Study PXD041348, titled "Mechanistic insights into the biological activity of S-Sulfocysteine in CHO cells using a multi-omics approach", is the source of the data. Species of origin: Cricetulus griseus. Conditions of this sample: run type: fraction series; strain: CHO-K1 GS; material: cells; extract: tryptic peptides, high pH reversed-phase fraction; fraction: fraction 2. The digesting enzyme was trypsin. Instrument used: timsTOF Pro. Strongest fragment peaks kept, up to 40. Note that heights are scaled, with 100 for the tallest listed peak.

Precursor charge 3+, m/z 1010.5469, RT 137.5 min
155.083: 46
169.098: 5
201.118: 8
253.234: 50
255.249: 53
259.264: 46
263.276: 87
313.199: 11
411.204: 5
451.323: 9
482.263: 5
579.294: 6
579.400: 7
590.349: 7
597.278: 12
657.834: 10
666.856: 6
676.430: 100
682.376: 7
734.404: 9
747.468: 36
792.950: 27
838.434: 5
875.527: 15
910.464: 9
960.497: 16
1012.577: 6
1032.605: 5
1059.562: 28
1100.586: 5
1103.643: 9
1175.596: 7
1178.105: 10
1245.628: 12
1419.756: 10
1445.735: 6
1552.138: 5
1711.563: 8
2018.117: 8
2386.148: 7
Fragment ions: 451.323 (y1), 482.263 (int PGVEV), 590.349 (b3), 676.430 (y4), 734.404 (b5), 747.468 (y5), 792.950 (y13++), 875.527 (y6), 960.497 (b7), 1059.562 (b8), 1103.643 (y8), 1245.628 (b10), 1445.735 (b12)
Sequence: [TMTpro]-GEVSGPEVDASLPGVEVDIQAPGAK[TMTpro] (90%)
Monoisotopic mass: 3028.6214 Da | Mass error: -0.8 ppm